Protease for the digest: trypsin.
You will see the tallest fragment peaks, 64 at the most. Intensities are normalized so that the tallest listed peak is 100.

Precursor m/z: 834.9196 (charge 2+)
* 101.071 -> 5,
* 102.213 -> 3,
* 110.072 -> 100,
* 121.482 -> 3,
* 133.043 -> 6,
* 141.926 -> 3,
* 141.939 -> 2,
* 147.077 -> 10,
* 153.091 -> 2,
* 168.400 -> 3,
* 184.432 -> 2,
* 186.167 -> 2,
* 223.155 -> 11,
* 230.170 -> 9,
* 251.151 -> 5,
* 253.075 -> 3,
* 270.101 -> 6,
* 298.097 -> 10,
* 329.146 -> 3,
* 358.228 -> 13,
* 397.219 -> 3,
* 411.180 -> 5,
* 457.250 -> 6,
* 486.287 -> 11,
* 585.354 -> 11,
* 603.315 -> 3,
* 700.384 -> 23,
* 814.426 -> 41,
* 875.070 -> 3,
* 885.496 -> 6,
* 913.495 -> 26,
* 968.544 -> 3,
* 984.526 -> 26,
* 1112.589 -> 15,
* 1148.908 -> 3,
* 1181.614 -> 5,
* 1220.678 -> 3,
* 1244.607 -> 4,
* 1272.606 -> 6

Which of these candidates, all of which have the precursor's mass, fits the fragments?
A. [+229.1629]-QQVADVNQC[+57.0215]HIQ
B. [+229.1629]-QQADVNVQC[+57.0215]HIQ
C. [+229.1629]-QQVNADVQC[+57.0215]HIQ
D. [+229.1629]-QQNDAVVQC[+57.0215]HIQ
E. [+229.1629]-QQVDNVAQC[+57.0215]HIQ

Candidate E: [+229.1629]-QQVDNVAQC[+57.0215]HIQ. The b and y ions that match come to 8 for A, 7 for B, 8 for C, 7 for D and 11 for E.

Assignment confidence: confident, 99%
Assignments: 110.072 (H immonium), 814.426 (b5), 984.526 (b7), 913.495 (b6), 700.384 (b4), 1112.589 (b8), 358.228 (b1), 223.155 (HI-CO internal), 585.354 (b3), 486.287 (b2), 147.077 (y1), 298.097 (C[+57.0215]H internal), 230.170 (whole tag), 1272.606 (b9), 885.496 (a6), 133.043 (C(cam) immonium), 270.101 (C[+57.0215]H-CO internal), 251.151 (HI internal), 411.180 (C[+57.0215]HI internal), 101.071 (Q immonium), 397.219 (y3), 329.146 (VDN internal)